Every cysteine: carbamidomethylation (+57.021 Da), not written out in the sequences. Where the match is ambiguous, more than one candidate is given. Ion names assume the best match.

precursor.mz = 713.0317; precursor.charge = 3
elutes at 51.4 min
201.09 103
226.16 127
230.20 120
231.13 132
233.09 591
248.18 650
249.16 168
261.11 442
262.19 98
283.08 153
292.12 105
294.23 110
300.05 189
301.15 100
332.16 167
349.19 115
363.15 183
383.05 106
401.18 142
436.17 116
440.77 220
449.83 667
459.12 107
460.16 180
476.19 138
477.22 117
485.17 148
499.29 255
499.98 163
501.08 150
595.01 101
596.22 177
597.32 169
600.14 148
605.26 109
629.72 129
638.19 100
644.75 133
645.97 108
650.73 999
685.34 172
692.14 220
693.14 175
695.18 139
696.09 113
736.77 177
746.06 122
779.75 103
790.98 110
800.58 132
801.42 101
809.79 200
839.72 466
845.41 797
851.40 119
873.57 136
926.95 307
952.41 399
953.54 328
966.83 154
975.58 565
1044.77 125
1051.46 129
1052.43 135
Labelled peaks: 248.18 y2 | 363.15 y3 | 476.19 y4 | 605.26 y5 | 692.14 y6 | 839.72 y7 | 952.41 y8 | 1051.46 y9 | 595.01 y10²⁺ | 695.18 y12²⁺ | 845.41 y15²⁺ | 926.95 y16²⁺ | 650.73 y17³⁺ | 231.13 y2-NH3
Candidate: TSPYAQTVTHVIFSEIDTK
Confidence: confident, 99%
Alternatives: none
Mods: none
Calculated mass: 2136.0739 Da
Error: -0.3 ppm
Share of listed intensity explained: 35%
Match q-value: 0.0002
Protein: HTH-type transcriptional regulator LrpC (lrpC, P96582)
Residues: 122-140
Protein's organism: Bacillus subtilis
Measured neutral mass: 2136.073 Da

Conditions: The biological material was derived from Bacillus subtilis subsp. subtilis NCIB 3610 = ATCC 6051 = DSM 10. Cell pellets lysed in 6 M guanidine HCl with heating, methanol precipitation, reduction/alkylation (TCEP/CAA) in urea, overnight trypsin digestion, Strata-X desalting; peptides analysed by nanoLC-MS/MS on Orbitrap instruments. Recorded for this sample: strain: NCIB 3610; material: pellicle biofilm cells; time: 28 h. Proteins were proteolysed with trypsin. Peptide fragmentation: HCD. Fragment m/z values are accurate only to about 0.5.